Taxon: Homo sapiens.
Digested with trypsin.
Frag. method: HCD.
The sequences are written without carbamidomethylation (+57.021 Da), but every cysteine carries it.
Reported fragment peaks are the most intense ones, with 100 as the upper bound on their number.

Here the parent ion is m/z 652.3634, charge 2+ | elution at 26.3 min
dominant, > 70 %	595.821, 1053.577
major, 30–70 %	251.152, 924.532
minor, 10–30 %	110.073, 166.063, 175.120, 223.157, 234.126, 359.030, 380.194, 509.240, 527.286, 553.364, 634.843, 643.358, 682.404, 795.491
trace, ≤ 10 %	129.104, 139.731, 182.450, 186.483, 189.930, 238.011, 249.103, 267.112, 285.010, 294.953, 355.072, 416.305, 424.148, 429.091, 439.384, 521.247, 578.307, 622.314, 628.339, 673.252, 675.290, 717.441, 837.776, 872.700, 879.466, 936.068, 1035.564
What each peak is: 110.07 = immonium H | 175.12 = y1 | 223.16 = a2 | 251.15 = b2 | 267.11 = internal HE | 380.19 = b3 | 416.31 = y3 | 509.24 = b4 | 527.29 = y8^2 | 553.36 = y4 | 595.82 = y9^2 | 643.36 = parent-H2O^2 | 682.40 = y5 | 795.49 = y6 | 924.53 = y7 | 1035.56 = y8-H2O | 1053.58 = y8
Assignment: LHEEIEHLKR - very strong
Chemical formula: C57H94N18O17
Precursor mass error: +6.0 ppm
Explained intensity: 76%
Backbone bonds with an ion: 8 of 9